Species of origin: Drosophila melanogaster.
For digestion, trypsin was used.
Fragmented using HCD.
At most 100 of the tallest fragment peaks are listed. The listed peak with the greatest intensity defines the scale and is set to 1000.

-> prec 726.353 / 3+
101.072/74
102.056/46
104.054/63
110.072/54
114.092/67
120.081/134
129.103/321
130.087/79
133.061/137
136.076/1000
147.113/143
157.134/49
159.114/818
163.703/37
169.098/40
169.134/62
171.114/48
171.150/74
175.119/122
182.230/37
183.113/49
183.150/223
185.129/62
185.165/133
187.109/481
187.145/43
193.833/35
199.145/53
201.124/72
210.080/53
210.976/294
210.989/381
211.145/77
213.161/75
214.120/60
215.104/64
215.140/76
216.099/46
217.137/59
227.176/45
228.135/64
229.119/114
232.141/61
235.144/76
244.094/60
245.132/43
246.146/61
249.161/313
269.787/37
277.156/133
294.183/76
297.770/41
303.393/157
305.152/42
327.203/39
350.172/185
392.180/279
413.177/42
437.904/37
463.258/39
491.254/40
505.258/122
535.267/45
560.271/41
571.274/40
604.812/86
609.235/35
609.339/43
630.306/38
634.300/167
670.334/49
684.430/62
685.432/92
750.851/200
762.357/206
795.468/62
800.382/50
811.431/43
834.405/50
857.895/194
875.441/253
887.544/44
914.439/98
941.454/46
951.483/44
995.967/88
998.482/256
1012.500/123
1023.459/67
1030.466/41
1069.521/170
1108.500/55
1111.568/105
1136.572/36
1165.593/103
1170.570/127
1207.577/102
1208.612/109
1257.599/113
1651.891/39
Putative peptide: SVYLDVNESTGHLQELC[Carbamidomethyl]GR
Estimated confidence: confident
Alternatives: none in contention
Mods: carbamidomethylation on C17; Elemental formula: C91H145N27O33S; Bond coverage: 15 of 18; Precursor neutral mass: 2176.037 Da; Order not shown by the fragments: S1-V2, N7-E8, L16-C17
Peak labels:
immonium Y	136.076
a_2	159.114
b_2	187.109
YL-CO internal	249.161
YLD internal	392.180
y_7	875.441
y_6	762.357
y_13++	750.851
y_15++	857.895
b_3	350.172
y_9	1069.521
y_5	634.300
YL internal	277.156
y_10	1170.570
y_8	1012.500
y_1	175.119
y_4	505.258
LD internal	229.119
y_11	1257.599
y_16++	914.439
y_17++	995.967
immonium Q	101.072
LD-CO internal	201.124
DV internal	215.104
y_2	232.141
NE internal	244.094
VN internal	214.120
immonium H	110.072
y_14++	800.382
immonium E	102.056
NE-CO internal	216.099
y_9++	535.267
b_5-H2O	560.271
b_2-H2O	169.098
VYLD internal	491.254
b_4	463.258